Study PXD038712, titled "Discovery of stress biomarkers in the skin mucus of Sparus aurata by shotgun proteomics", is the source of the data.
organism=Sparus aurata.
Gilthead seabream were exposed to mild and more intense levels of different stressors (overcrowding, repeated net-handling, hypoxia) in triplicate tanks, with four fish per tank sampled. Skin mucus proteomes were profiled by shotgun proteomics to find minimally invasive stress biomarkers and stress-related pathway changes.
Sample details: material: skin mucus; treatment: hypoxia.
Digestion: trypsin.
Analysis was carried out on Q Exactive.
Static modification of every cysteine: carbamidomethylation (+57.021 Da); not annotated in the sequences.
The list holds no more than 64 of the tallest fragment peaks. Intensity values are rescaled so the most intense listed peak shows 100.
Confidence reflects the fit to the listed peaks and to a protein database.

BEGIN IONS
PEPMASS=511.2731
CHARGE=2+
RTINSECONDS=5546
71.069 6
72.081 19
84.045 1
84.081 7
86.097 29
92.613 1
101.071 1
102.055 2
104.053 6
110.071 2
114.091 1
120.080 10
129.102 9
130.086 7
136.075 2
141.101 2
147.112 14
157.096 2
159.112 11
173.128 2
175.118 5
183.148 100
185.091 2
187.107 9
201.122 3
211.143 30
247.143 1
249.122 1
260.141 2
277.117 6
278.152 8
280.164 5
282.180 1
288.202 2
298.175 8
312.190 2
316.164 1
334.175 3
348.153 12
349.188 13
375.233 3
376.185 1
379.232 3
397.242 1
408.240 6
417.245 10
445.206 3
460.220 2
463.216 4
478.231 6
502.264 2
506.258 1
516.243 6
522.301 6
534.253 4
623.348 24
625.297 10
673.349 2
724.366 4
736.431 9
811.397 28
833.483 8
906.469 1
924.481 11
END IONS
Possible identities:
1. PLSVFEAMK, probability 0.99
Theoretical neutral mass: 1020.5314 Da
Precursor mass error: +0.2 ppm
Share of listed intensity explained: 78%
Bonds covered: 8 of 8
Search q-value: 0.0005
Species: Sparus aurata
Measured neutral mass: 1020.532 Da
Order taken from the database: none
Peak assignments: y1 147.112 | y2 278.152 | y3 349.188 | y4 478.231 | y5 625.297 | y6 724.366 | y7 811.397 | y8 924.481 | b2 211.143 | b3 298.175 | b4 397.242 | b6 673.349 | y1-H2O 129.102 | y1-NH3 130.086 | y2-H2O 260.141 | y4-H2O 460.220 | y8-H2O 906.469 | b3-H2O 280.164 | b4-H2O 379.232 | a2 183.148 | prec-H2O++ 502.264 | internal SV-CO 159.112 | internal LS-CO 173.128 | internal SV 187.107 | internal LS 201.122 | internal VF 247.143 | internal FE-CO 249.122 | internal FE 277.117 | internal SVF-H2O 316.164 | internal SVF 334.175 | internal FEA 348.153 | internal VFE 376.185 | internal SVFE 463.216 | V immonium 72.081 | E-H2O immonium 84.045 | K-NH3 immonium 84.081 | L/I immonium 86.097 | E immonium 102.055 | M immonium 104.053 | F immonium 120.080